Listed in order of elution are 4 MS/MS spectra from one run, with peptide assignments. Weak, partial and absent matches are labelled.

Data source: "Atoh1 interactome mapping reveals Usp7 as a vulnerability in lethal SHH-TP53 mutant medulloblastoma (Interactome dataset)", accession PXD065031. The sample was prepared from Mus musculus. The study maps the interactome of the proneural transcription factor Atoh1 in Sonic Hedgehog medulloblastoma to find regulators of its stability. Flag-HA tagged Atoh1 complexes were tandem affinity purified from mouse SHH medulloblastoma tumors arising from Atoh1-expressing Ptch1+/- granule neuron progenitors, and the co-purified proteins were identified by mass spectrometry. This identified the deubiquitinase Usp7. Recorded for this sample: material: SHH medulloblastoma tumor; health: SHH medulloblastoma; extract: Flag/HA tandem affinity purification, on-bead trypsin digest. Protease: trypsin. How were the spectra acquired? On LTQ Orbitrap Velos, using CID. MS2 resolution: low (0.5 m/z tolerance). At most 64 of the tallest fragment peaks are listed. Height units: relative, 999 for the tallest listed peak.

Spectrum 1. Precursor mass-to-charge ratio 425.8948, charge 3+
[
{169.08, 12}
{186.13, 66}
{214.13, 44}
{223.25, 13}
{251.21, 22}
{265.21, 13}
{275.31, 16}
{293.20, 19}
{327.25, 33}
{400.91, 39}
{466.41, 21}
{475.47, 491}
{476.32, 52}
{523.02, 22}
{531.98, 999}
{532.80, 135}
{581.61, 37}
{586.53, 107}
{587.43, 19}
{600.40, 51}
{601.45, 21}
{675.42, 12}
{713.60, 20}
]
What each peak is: 186.13 a(2), 214.13 b(2), 327.25 b(3), 466.41 y(8)-H2O++, 475.47 y(8)++, 523.02 y(9)-H2O++, 531.98 y(9)++, 581.61 y(10)++, 600.40 y(5)-H2O, 601.45 y(5)-H2O iso1
Top hit: NVIPSFNNDKK (good)
Calculated mass: 1274.6619 Da | Explained intensity: 79% | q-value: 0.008

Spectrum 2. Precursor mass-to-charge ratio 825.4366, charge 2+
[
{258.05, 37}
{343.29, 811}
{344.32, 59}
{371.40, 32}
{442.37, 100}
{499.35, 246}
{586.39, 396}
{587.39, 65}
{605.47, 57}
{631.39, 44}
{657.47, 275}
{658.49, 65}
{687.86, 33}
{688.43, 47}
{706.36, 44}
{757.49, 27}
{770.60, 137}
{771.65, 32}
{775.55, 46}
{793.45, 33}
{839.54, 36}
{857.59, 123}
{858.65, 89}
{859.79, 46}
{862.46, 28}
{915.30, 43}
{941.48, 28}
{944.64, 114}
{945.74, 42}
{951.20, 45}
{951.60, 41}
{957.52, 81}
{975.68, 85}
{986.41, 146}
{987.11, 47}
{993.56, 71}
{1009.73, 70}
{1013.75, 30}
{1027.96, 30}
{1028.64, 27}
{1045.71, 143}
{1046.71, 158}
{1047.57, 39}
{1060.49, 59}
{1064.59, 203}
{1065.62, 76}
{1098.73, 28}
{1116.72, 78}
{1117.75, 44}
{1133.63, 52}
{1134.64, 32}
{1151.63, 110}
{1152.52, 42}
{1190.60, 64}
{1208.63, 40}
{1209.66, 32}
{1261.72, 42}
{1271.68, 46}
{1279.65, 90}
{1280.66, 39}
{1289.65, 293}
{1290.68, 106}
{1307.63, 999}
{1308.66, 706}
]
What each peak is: 343.29 b(3), 371.40 y(3), 442.37 b(4), 631.39 y(5), 839.54 b(7)-NH3, 1098.73 b(9)-H2O, 1116.72 b(9), 1117.75 b(9) iso1, 1190.60 y(9)-H2O, 1208.63 y(9), 1209.66 y(9) iso1, 1261.72 b(10)-H2O, 1279.65 b(10), 1280.66 b(10) iso1, 1289.65 y(10)-H2O, 1290.68 y(10)-H2O iso1, 1307.63 y(10), 1308.66 y(10) iso1
Top hit: TLQVEERYPYPVR (tentative)

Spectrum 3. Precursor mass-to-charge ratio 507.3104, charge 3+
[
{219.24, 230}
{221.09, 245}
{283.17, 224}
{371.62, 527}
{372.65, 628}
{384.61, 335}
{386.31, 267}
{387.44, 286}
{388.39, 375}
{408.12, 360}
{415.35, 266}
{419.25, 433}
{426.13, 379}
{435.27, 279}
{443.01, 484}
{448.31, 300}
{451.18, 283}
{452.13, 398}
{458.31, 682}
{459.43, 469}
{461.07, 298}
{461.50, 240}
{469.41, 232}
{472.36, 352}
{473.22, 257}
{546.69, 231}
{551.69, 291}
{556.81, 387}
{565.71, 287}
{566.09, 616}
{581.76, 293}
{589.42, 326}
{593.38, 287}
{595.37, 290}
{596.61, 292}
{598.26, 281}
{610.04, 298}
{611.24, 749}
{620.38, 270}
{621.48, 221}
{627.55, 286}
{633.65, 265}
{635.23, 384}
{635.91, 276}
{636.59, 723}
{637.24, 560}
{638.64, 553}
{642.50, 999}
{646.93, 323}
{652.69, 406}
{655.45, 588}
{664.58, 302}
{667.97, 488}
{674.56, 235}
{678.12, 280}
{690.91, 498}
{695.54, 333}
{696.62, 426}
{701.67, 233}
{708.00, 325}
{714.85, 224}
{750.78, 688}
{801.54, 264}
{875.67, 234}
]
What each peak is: no ion series assigned
Top hit: unknown

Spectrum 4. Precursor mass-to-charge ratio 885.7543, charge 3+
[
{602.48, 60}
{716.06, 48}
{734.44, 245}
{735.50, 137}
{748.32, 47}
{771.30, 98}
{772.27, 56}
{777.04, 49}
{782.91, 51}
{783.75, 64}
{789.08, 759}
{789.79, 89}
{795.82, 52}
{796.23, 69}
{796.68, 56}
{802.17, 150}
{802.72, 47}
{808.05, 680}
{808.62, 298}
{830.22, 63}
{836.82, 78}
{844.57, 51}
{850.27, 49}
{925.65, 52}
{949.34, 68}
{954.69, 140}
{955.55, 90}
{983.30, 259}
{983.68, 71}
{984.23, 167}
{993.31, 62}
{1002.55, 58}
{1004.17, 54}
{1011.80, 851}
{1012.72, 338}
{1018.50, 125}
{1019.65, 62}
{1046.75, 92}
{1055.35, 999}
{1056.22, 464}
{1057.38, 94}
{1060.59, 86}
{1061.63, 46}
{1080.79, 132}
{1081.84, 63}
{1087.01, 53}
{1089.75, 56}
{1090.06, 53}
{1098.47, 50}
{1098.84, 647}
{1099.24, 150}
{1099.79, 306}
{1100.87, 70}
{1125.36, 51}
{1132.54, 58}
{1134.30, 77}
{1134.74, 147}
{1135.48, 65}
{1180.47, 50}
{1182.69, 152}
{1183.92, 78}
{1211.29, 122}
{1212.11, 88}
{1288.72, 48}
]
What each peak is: 716.06 y(12)++, 734.44 y(6), 735.50 y(6) iso1, 748.32 b(9), 789.08 y(22)+++, 808.05 y(23)+++, 954.69 y(16)++, 983.30 y(17)++, 1011.80 y(18)++, 1018.50 y(8), 1019.65 y(8) iso1, 1055.35 y(19)++, 1098.84 y(20)++, 1182.69 y(22)++, 1211.29 y(23)++
Top hit: FSGPASSGGYSVQLDALHFPAFEDR (firm)
Calculated mass: 2654.2401 Da | Explained intensity: 53% | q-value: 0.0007